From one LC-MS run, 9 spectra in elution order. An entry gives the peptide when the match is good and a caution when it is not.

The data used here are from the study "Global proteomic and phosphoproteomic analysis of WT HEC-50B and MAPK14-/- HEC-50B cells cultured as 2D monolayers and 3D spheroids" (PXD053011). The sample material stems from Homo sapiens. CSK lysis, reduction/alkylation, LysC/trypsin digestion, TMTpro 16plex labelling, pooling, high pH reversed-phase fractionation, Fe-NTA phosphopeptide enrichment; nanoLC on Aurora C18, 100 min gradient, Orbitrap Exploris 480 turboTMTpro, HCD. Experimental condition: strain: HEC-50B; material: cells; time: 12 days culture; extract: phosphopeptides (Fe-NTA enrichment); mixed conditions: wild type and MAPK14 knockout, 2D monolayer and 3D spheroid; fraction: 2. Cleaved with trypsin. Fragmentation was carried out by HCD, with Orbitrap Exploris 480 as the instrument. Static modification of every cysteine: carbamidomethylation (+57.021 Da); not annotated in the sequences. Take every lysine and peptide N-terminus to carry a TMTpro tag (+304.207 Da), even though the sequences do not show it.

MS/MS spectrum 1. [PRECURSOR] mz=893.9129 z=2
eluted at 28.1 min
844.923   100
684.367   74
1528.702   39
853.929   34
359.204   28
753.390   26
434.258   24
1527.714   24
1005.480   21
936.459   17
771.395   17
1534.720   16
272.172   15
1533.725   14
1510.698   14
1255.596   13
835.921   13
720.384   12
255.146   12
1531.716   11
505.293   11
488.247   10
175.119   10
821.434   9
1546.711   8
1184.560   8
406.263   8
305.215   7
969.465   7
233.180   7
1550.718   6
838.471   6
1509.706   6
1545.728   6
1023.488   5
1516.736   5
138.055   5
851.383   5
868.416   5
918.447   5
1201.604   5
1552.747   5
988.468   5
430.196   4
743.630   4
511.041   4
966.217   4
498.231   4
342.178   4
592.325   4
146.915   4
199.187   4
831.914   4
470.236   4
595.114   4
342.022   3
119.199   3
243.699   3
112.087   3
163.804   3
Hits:
  EASQTDS[Phospho]PVESPR, 0.99
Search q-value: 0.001 | Protein's organism: Homo sapiens | Order taken from the database: P8-V9
Peaks accounted for: imm R-NH3 = 112.087; y1 = 175.119; y2-NH3 = 255.146; y2 = 272.172; intact tag = 305.215; y3-NH3 = 342.178; y3 = 359.204; a1 = 406.263; b1 = 434.258; y4-H2O = 470.236; y4 = 488.247; b2 = 505.293; b3 = 592.325; y6 = 684.367; b4 = 720.384; y7-H3PO4 = 753.390; b5 = 821.434; precursor-H3PO4^2 = 844.923; y8-H3PO4 = 868.416; b6-H2O = 918.447; b6 = 936.459; y9-H3PO4 = 969.465; b7-H3PO4 = 1005.480; y11-H3PO4 = 1184.560; b9-H3PO4 = 1201.604; y12-H3PO4 = 1255.596

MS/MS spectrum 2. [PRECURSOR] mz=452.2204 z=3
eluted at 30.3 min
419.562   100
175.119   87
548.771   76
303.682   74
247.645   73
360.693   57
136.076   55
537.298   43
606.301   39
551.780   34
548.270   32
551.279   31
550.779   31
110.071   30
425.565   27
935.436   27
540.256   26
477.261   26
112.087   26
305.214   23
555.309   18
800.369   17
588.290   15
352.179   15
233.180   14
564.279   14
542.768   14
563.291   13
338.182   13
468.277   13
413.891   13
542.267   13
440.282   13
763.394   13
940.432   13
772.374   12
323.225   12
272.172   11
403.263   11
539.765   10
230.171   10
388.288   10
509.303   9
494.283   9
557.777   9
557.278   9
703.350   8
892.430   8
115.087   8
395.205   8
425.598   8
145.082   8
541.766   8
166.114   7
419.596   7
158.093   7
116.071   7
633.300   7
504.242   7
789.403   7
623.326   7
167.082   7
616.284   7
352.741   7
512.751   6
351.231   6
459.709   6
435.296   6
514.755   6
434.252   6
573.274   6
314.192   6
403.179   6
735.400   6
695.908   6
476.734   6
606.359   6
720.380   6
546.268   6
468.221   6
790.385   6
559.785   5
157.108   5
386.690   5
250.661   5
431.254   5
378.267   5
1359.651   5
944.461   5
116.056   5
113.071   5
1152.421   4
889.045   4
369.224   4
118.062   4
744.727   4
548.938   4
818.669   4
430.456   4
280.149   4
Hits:
  YS[Phospho]PEYRR, 0.99
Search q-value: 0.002 | Protein's organism: Homo sapiens | Order taken from the database: none
Peaks accounted for: imm R-NH3 = 112.087; imm Y = 136.076; y1-H2O = 157.108; y1-NH3 = 158.093; y2^2 = 166.114; y1 = 175.119; y3^2 = 247.645; intact tag = 305.214; y2-NH3 = 314.192; y5-NH3^2 = 352.179; y5^2 = 360.693; y6-H3PO4^2 = 395.205; precursor-H3PO4^3 = 419.562; a1 = 440.282; b1 = 468.277; y3-NH3 = 477.261; y3 = 494.283; b2-H3PO4 = 537.298; PEYR internal = 546.268; y4-NH3 = 606.301; y4 = 623.326; y5-NH3 = 703.350; y5 = 720.380; b4-H3PO4 = 763.394; y6-H3PO4 = 789.403

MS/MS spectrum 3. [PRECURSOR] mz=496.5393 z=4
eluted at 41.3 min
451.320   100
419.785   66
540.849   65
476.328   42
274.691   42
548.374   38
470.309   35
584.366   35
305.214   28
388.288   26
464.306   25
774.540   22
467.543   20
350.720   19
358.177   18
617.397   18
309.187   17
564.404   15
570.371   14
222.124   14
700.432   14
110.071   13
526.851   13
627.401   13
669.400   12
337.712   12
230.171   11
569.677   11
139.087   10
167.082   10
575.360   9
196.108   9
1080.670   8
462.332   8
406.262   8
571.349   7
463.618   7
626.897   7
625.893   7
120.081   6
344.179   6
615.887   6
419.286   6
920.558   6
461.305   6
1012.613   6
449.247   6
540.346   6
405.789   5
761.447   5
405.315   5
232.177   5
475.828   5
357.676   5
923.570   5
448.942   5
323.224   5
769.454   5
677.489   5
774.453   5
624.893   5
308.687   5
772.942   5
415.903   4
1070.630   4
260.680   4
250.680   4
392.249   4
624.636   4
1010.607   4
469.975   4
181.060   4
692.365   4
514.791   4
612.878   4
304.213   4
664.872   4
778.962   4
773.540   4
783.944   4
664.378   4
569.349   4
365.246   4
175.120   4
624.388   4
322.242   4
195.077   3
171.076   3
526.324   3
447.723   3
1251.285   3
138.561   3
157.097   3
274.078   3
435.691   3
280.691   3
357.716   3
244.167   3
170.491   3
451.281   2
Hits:
  TKLESTS[Phospho]PK, 0.70
  TKLES[Phospho]TSPK, 0.25
Protein's organism: Homo sapiens
Peaks accounted for (first sequence): y2^2 = 274.691; intact tag = 305.214; b1 = 406.262; b2^2 = 419.785; y1 = 451.320; b3^2 = 476.328; b4^2 = 540.849; y2 = 548.374; b5-H2O^2 = 575.360; b5^2 = 584.366; y3-H3PO4 = 617.397; b7-H3PO4^2 = 669.400

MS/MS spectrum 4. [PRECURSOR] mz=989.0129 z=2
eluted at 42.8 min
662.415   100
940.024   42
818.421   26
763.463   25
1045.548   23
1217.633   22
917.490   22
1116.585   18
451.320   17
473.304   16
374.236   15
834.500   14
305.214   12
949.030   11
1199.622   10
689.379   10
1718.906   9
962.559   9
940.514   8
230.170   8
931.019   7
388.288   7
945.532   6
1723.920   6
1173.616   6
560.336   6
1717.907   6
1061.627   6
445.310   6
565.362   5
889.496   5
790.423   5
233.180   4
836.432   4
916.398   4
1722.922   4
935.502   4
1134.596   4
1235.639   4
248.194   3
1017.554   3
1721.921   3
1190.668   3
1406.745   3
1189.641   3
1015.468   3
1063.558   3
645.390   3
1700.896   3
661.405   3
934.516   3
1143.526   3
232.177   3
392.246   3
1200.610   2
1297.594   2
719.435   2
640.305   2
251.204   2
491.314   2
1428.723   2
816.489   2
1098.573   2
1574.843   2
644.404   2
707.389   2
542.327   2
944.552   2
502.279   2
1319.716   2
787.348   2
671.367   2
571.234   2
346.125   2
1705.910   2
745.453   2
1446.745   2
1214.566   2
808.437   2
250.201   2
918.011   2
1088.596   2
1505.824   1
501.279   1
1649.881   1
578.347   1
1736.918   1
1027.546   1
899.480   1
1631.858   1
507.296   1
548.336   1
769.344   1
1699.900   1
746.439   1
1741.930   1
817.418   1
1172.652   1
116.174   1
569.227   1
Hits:
  S[Phospho]VSEEVQATPNK, 0.95
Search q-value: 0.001 | Protein's organism: Homo sapiens | Order taken from the database: none
Peaks accounted for: intact tag = 305.214; SEE internal = 346.125; y1 = 451.320; b2-H3PO4 = 473.304; y2-NH3 = 548.336; b3-H3PO4 = 560.336; y2 = 565.362; b3-H2O = 640.305; y3-H2O = 644.404; y3-NH3 = 645.390; y3 = 662.415; b4-H3PO4 = 689.379; y4-H2O = 745.453; y4-NH3 = 746.439; y4 = 763.463; b4-H2O = 769.344; b4 = 787.348; y5-H2O = 816.489; b5-H3PO4 = 818.421; y5 = 834.500; b5 = 916.398; b6-H3PO4 = 917.490; precursor-H3PO4^2 = 940.024; y6-H2O = 944.552; y6-NH3 = 945.532; y6 = 962.559; b6 = 1015.468; b7-H3PO4 = 1045.548; y7 = 1061.627; b8-H3PO4 = 1116.585; b7 = 1143.526; y8-H2O = 1172.652; y8 = 1190.668; b8 = 1214.566; b9-H3PO4 = 1217.633; b9-H2O = 1297.594; y9 = 1319.716; y10 = 1406.745; b11-H3PO4 = 1428.723; y11 = 1505.824

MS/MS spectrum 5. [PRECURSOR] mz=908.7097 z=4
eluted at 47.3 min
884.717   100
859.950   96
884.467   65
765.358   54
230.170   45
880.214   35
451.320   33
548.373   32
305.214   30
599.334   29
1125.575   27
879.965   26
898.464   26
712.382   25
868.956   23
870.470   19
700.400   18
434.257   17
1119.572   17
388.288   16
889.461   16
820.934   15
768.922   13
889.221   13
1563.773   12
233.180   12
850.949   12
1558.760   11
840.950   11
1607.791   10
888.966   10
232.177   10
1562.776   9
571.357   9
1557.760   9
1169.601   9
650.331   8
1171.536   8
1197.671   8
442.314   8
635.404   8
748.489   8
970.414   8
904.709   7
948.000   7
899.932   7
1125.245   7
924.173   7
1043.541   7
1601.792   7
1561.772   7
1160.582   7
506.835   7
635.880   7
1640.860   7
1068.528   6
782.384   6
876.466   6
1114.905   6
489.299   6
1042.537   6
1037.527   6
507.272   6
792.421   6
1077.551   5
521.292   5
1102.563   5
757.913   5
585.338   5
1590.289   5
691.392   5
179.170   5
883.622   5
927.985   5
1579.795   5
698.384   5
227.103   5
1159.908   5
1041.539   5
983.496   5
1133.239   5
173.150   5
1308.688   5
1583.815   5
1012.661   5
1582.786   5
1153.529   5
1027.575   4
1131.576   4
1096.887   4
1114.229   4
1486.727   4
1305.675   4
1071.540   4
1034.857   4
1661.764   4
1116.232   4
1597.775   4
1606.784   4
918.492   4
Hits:
  EEKEDEENTS[Phospho]AADHSEEEKK selected as M+1, 0.45
  EEKEDEENT[Phospho]SAADHSEEEKK selected as M+1, 0.15
  EEKEDEENTSAADHS[Phospho]EEEKK selected as M+1, 0.10
Peaks accounted for (first sequence): intact tag = 305.214; b1 = 434.257; y2^2 = 442.314; y1 = 451.320; b3-H2O^2 = 489.299; y3^2 = 506.835; y4^2 = 571.357; y5^2 = 635.880; y9^2 = 840.950; y10^2 = 876.466; y2 = 883.622; y3 = 1012.661

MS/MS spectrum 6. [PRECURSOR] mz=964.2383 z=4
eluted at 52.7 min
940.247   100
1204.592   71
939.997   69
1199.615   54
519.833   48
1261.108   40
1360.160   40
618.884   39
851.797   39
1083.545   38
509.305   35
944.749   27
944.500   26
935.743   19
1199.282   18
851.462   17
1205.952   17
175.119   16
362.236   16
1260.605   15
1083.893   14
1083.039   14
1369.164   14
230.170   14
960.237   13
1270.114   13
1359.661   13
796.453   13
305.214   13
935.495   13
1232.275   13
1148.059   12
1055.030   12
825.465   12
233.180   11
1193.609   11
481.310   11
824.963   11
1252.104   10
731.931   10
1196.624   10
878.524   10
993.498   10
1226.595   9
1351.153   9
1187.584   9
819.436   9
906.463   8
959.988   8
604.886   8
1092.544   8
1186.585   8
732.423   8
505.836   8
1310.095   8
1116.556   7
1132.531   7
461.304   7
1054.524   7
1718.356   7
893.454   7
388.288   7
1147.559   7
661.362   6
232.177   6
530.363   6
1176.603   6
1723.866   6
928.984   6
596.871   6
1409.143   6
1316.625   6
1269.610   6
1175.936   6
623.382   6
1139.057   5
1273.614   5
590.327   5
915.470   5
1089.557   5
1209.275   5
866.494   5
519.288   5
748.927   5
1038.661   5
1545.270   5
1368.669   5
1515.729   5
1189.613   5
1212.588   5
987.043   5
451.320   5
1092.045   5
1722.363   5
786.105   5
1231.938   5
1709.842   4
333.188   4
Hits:
  GFPKPTPEEGPPELNRQS[Phospho]PNSSSAAASVASR, 0.99
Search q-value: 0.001 | Protein's organism: Homo sapiens | Order taken from the database: P3-K4, P5-T6, P7-E8, P11-S18, P19-N20, S23-A24, S27-V28, A29-S30
Peaks accounted for: y1 = 175.119; intact tag = 305.214; y3 = 333.188; b1 = 362.236; a2 = 481.310; b2 = 509.305; y5 = 519.288; b4^2 = 519.833; y6 = 590.327; b6^2 = 618.884; y7 = 661.362; b8^2 = 731.931; b9^2 = 796.453; y9 = 819.436; b10^2 = 824.963; b10^2 M+1 = 825.465; y10 = 906.463; precursor-NH3^4 = 959.988; precursor-NH3^4 M+1 = 960.237; y11 = 993.498; b4 = 1038.661; y21-H3PO4^2 = 1054.524; y21-H3PO4^2 M+1 = 1055.030; y22-H3PO4^2 = 1083.039; y23-H3PO4^2 = 1147.559; y23-H3PO4^2 M+1 = 1148.059; y13-H2O = 1186.585; y13-H2O M+1 = 1187.584; y13 = 1204.592; y25-H3PO4^2 = 1260.605; y25-H3PO4^2 M+1 = 1261.108; y14-H3PO4 = 1273.614; y27-H3PO4^2 = 1359.661; y27-H3PO4^2 M+1 = 1360.160

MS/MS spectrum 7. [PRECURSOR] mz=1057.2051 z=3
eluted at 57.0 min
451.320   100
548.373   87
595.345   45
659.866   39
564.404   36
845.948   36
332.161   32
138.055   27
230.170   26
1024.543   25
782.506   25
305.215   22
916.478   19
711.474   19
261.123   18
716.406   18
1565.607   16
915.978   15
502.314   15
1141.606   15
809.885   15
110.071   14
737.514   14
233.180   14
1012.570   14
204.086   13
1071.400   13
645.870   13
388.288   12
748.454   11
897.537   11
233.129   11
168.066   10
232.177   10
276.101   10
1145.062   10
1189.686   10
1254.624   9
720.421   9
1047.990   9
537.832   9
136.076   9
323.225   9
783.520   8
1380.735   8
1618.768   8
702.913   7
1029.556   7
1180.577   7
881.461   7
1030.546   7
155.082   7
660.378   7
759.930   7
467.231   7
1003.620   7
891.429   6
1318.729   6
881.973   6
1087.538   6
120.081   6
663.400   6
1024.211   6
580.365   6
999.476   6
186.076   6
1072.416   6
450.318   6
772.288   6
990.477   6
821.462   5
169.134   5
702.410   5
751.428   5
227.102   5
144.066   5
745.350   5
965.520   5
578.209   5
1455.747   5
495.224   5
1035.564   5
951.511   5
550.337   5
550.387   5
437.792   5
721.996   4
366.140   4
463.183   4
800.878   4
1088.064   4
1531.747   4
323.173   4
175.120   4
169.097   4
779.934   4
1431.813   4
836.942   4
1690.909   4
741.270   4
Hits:
  KHEADELSGDAS[Phospho]VEDDAFIK selected as M+1, 0.99
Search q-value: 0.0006 | Protein's organism: Homo sapiens | Order taken from the database: G9-D10, S12-V13
Peaks accounted for: imm H = 110.071; imm F = 120.081; intact tag = 305.215; b2^2 = 437.792; y1 = 451.320; b3^2 = 502.314; b4^2 = 537.832; y2 = 564.404; b5^2 = 595.345; b6^2 = 659.866; y3 = 711.474; b7^2 = 716.406; b1 = 737.514; b8^2 = 759.930; y4 = 782.506; b10-H2O^2 = 836.942; b10^2 = 845.948; b11^2 = 881.461; y5 = 897.537; b12-H3PO4^2 = 915.978; b12-H3PO4^2 M+1 = 916.478; b13-H3PO4^2 = 965.520; b3 = 1003.620; y6 = 1012.570; precursor-H3PO4^3 = 1024.211; precursor-H3PO4^3 M+1 = 1024.543; b15-H3PO4^2 = 1087.538; y7 = 1141.606; b16-H3PO4^2 = 1145.062; b17-H3PO4^2 = 1180.577; b5 = 1189.686; b6 = 1318.729; y10-H3PO4 = 1380.735; b7 = 1431.813; b10 = 1690.909

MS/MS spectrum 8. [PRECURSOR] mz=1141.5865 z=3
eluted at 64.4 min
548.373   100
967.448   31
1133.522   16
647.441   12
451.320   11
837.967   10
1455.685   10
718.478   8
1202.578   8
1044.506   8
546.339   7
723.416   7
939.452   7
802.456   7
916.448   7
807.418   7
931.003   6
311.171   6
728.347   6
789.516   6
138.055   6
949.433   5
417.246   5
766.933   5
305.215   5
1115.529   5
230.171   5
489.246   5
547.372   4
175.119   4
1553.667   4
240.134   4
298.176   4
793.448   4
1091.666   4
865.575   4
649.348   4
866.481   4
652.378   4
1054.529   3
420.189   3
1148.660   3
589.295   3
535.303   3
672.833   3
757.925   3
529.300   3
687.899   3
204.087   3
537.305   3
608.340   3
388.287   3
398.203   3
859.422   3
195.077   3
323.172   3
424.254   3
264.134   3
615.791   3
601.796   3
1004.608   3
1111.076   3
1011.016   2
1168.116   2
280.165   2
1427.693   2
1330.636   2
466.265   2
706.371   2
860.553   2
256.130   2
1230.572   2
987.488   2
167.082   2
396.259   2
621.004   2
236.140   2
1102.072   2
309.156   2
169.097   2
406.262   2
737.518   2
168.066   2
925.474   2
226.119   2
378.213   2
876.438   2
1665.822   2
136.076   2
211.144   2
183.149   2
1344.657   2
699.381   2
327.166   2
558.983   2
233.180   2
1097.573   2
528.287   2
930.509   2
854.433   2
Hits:
  TENGTCPS[Phospho]PPQPLSPAAALGSGSAAAVPK selected as M+1, 0.99
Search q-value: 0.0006 | Protein's organism: Homo sapiens | Order taken from the database: P7-Q11, P12-L19, G20-S21, G22-S23
Peaks accounted for: PA internal = 169.097; PL-CO internal = 183.149; PL internal = 211.144; PQ internal = 226.119; PAA internal = 240.134; SPA internal = 256.130; PLS-H2O internal = 280.165; PLS internal = 298.176; intact tag = 305.215; PAAA internal = 311.171; PPQ internal = 323.172; SPAA internal = 327.166; b1 = 406.262; PAAAL internal = 424.254; y1 = 451.320; PLSPA internal = 466.265; b2 = 535.303; PLSPAA internal = 537.305; y2 = 548.373; y3 = 647.441; b3 = 649.348; b4 = 706.371; y4 = 718.478; y5 = 789.516; b5 = 807.418; y6 = 860.553; a6 = 939.452; b6-H2O = 949.433; b6 = 967.448; y8 = 1004.608; b8-H3PO4 = 1133.522; y10 = 1148.660; b9-H3PO4 = 1230.572; b11-H3PO4 = 1455.685; b11 = 1553.667; b13-H3PO4 = 1665.822

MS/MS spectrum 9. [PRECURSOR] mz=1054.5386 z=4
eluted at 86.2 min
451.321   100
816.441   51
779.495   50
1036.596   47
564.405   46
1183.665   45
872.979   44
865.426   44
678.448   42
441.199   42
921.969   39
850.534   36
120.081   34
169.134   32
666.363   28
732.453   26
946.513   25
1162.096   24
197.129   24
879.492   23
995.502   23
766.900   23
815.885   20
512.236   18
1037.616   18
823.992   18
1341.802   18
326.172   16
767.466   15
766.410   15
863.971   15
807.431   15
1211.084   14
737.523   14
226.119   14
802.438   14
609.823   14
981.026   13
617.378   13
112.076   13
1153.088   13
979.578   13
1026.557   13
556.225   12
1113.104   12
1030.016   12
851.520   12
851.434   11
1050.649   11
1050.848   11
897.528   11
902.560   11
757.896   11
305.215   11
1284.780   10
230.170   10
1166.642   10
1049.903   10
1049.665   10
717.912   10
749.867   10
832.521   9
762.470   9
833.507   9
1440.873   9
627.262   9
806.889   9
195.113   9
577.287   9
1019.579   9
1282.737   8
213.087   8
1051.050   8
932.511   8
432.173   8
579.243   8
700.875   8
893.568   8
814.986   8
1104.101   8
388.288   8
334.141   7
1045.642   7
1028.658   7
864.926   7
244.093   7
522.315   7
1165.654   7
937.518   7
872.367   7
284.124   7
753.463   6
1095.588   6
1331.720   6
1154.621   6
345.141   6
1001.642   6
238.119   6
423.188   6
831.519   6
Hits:
  KSS[Phospho]TGS[Phospho]ISNVLFSTQDPVEDAVFGEATNLK selected as M+1, 0.35
  KS[Phospho]STGS[Phospho]ISNVLFSTQDPVEDAVFGEATNLK selected as M+1, 0.25
  KSST[Phospho]GS[Phospho]ISNVLFSTQDPVEDAVFGEATNLK selected as M+1, 0.15
  KSS[Phospho]T[Phospho]GSISNVLFSTQDPVEDAVFGEATNLK selected as M+1, 0.10
Protein's organism: Homo sapiens
Peaks accounted for (first sequence): imm F = 120.081; PV-CO internal = 169.134; PV internal = 197.129; DP internal = 213.087; QD internal = 244.093; intact tag = 305.215; PVE internal = 326.172; FGE internal = 334.141; TQD internal = 345.141; STQD internal = 432.173; DPVE internal = 441.199; y1 = 451.321; PVEDA internal = 512.236; y2 = 564.405; b6-H3PO4^2 = 609.823; b7-H3PO4^2 = 666.363; y3 = 678.448; b1 = 737.523; b8-H2O^2 = 749.867; y4-NH3 = 762.470; b9-H3PO4^2 = 766.900; y4 = 779.495; b9-H2O^2 = 806.889; b9^2 = 815.885; b10-H3PO4^2 = 816.441; y5-H2O = 832.521; y5-NH3 = 833.507; y5 = 850.534; b10^2 = 865.426; b11-H3PO4^2 = 872.979; b3-H3PO4 = 893.568; b11^2 = 921.969; b12-H3PO4^2 = 946.513; y6 = 979.578; b12^2 = 995.502; y7-NH3 = 1019.579; b13-H2O^2 = 1030.016; y7 = 1036.596; b16-H3PO4^2 = 1162.096; y8-H2O = 1165.654; y8-NH3 = 1166.642; y8 = 1183.665; b16^2 = 1211.084; y9 = 1282.737; b7-H3PO4 = 1331.720